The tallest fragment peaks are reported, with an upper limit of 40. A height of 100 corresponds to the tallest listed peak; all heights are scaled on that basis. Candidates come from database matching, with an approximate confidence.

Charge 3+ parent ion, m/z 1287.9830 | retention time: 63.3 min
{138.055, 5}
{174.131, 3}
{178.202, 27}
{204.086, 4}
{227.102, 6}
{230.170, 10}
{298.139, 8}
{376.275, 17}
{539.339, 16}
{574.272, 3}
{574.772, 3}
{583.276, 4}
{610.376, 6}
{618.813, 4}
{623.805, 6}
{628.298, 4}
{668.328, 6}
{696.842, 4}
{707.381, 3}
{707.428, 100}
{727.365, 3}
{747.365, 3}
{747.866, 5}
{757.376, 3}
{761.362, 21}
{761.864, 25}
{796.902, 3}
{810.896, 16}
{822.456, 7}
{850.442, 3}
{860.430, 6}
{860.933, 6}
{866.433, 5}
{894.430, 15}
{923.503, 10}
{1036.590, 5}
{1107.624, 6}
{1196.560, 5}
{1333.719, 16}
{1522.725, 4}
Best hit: (+229.16)-GYSFGH(+15.99)PSSVAGEVVFNTGLGGYPEALTDPAYK(+229.16)
ID confidence: long shot, 35%
Other contenders: something unlisted, likely, 65%
Precursor neutral mass: 3860.927 Da
Ion assignments: 707.428 (y4) | 761.864 (b13++ isotope) | 761.362 (b13++) | 376.275 (y1) | 1333.719 (y10) | 539.339 (y2) | 810.896 (b14++) | 894.430 (b6) | 230.170 (tag ion) | 923.503 (y6) | 298.139 (PEA internal) | 822.456 (y5) | 860.933 (b15++ isotope) | 623.805 (b10-H2O++) | 227.102 (PE internal) | 1107.624 (y8) | 610.376 (y3) | 668.328 (b11++) | 860.430 (b15++) | 866.433 (a6) | 1036.590 (y7) | 583.276 (b9++) | 696.842 (b12++) | 574.772 (b9-H2O++ isotope) | 574.272 (b9-H2O++)

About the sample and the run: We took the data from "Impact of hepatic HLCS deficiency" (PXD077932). The sample was sourced from Mus musculus. Sample details: run type: fraction series; material: liver; genotype: Hlcs floxed; time: 24 h fasted; tmt mix: eGFP-injected control and iCre-injected Hlcs liver knockout; fraction: 2. Digest: trypsin. Fragmentation by HCD; spectra measured on Orbitrap Fusion Lumos.